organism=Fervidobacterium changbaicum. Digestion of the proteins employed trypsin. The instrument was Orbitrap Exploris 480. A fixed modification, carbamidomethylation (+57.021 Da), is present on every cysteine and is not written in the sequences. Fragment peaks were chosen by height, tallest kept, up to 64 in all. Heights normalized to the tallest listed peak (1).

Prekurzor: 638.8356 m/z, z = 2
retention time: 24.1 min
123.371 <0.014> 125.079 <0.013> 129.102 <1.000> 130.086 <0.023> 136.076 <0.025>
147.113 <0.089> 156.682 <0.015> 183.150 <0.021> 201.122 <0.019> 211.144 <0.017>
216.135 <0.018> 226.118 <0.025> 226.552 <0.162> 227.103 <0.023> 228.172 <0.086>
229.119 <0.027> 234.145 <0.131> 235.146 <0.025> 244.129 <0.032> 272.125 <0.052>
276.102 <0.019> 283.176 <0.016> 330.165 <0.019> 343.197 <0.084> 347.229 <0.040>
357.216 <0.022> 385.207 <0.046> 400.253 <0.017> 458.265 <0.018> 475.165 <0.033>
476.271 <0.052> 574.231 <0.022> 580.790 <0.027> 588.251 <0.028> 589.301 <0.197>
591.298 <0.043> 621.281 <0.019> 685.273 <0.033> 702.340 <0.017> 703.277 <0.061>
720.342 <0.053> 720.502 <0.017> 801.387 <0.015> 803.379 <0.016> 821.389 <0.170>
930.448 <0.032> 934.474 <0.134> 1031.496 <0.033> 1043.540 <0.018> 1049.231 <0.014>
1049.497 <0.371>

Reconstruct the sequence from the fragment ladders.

Converting the precursor at m/z 638.8356 (2+) to neutral mass gives 1275.657 Da.

y ladder (C-terminus first), start = water + proton (19.018):
y1 147.113: +128.095 = K
y2 234.145: +87.032 = S
y3 347.229: +113.084 = L/I
y4 476.271: +129.042 = E
y5 591.298: +115.027 = D
y6 720.342: +129.044 = E
y7 821.389: +101.047 = T
y8 934.474: +113.085 = L/I
y9 1049.497: +115.023 = D
MH+ - last y ion: 227.17 = possibly K + V (order not shown)

b ladder as read from the N-terminus, with a proton (1.007) as the base:
b2 228.172: +227.165 = possibly K + V (order not shown)
b3 343.197: +115.025 = D
b 930.448: +587.251 = a gap of unknown composition
What remains between the final b ion and the whole peptide (MH+, less water)? 328.21 = a gap of unknown composition

Partial sequence: (227.165 Da)DLTEDELSK. Leu and Ile weigh the same, so both are written L.

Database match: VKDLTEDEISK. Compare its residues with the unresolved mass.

227.165 = VK (calculated 227.163)
Its calculated mass is 1275.656 Da, and the precursor gives 1275.657.

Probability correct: 99%
Peak labels: y1 147.113, y2 234.145, y3 347.229, y4 476.271, y5 591.298, y6 720.342, y7 821.389, y8 934.474, y9 1049.497, y10(2+) 589.301, b2 228.172, b3 343.197, b8 930.448, y1-H2O 129.102, y1-NH3 130.086, y2-H2O 216.135, y4-H2O 458.265, y7-H2O 803.379, y9-H2O 1031.496, y10-NH3(2+) 580.790, b2-NH3 211.144, internal IS 201.122, internal DL 229.119, internal KD 244.129, internal DLT 330.165, internal KDL 357.216, internal TEDE 475.165